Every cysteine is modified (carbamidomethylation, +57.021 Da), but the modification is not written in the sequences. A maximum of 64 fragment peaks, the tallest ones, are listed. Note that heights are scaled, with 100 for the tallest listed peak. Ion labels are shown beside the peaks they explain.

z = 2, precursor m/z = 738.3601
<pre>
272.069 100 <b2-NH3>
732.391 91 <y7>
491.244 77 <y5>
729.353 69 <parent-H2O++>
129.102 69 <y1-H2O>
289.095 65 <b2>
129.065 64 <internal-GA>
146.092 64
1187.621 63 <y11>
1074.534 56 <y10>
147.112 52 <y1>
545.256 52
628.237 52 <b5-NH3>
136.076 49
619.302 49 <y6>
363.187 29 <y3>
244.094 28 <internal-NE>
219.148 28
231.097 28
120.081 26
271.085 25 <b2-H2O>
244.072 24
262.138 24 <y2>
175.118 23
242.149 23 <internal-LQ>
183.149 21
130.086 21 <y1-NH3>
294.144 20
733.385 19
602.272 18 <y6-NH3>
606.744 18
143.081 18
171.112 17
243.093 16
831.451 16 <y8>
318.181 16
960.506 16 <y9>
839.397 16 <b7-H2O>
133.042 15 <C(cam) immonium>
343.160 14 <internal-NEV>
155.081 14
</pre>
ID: QCINEVLQGATDK
Match confidence: secure
Modified residues: only the fixed ones
Molecular formula: C60H102N18O23S
Calculated monoisotopic mass: 1474.7086 Da
Source protein: Ribosomal protein (PANT1444_LOCUS17041, A0A7S0F5E8)
Taxon: Phaeocystis antarctica

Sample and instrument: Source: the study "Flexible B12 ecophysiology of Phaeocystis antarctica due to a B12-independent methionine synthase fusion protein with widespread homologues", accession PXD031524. The sample material stems from Phaeocystis antarctica. Cleavage enzyme: trypsin. MS/MS acquired on Q Exactive.